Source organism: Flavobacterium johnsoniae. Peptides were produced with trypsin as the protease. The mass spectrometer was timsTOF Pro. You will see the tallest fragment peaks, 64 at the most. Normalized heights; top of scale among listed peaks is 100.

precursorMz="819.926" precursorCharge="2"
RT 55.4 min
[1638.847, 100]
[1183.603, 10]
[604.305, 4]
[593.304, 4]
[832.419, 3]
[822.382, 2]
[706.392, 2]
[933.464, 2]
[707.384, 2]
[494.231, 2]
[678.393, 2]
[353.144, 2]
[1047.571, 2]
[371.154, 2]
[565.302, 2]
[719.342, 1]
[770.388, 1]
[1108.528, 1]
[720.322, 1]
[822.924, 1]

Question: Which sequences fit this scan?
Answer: VGEGIHLTLN[Deamidated]ENSVR (very high)

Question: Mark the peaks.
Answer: y5 604.305, y6 719.342, y7 832.419, y8 933.464, y10 1183.603, y14 2+ 770.388, b6 593.304, b7 706.392, a7 678.393, precursor 1638.847

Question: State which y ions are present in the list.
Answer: y5, y6, y7, y8, y10 and y14.

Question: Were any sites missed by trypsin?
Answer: Missed sites: 0.

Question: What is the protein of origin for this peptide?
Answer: Outer membrane protein OmpA (SAMN05444388_103241, A0A1M5KWV7), residues 100 to 114.

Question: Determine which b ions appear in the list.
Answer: b6 and b7.